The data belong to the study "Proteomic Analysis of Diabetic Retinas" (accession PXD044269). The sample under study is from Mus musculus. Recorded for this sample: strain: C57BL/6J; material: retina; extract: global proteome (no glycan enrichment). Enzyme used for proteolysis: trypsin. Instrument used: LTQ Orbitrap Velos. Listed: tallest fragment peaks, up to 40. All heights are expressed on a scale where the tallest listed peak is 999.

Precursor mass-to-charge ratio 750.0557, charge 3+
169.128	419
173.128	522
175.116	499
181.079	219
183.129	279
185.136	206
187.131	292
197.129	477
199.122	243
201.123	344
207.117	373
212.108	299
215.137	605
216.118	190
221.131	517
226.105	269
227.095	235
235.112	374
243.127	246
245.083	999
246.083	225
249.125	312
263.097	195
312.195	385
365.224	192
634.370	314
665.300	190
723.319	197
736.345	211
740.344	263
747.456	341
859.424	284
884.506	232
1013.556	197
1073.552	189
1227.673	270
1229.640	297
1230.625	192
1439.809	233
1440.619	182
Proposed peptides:
1) NQHTLSQPLTDEHLQALFR (confidence 90%)
Modified residues: none | Formula: C98H154N30O31 | Theoretical neutral mass: 2247.1396 Da | Precursor mass error: +2.5 ppm | Matched intensity: 15% | Protein match: EPM2A-interacting protein 1 (Epm2aip1, Q8VEH5) | Protein positions: 568-586 | Taxon: Mus musculus | Neutral mass: 2247.145 Da | Residues the ladder does not order: N1-L9, T10-D11, Q15-F18
Marked peaks: y1 = 175.116; y5 = 634.370; y6 = 747.456; y7 = 884.506; y8 = 1013.556; y10 = 1229.640